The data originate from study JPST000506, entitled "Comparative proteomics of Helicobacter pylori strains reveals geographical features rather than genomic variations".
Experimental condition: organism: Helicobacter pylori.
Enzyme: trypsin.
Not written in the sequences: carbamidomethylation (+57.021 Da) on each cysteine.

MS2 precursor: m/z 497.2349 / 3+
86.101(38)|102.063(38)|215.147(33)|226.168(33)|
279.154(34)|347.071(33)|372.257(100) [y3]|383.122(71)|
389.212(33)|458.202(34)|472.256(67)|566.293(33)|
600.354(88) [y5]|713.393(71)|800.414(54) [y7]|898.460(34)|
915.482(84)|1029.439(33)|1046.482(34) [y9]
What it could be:
  NSLEMDAENNPKK | 0.90
Mods: none
Monoisotopic mass: 1488.6879 Da
Share of listed intensity explained: 29%
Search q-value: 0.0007
Taxon: Helicobacter pylori
Precursor neutral mass: 1488.683 Da
Order not shown by the fragments: N1-E4, M5-D6, A7-E8, P11-K13